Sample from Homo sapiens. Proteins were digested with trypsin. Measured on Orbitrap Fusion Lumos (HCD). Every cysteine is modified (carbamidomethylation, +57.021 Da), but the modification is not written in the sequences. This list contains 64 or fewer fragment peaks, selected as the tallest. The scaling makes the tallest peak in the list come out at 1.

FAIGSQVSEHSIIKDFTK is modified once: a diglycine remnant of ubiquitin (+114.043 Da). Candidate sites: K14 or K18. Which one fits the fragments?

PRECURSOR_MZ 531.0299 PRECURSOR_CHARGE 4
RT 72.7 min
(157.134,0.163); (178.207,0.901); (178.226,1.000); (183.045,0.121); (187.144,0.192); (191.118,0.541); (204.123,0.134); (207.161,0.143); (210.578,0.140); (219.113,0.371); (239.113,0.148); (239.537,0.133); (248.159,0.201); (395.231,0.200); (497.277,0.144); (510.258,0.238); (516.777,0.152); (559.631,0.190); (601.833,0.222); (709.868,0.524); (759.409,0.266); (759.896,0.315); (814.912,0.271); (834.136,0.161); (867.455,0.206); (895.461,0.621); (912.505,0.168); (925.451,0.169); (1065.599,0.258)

Site: K14. Peptide: FAIGSQVSEHSIIK[+114.0429]DFTK. Localization to K14 is in line with y2 at 248.159, y3 at 395.231 and y4 at 510.258; localization to K18 is not.

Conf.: confident, 99%
Fragment matches:
191.118: a2
219.113: b2
248.159: y2
395.231: y3
510.258: y4
601.833: y9++
709.868: y11++
759.409: y12++
814.912: y13-NH3++
895.461: y15++
1065.599: y8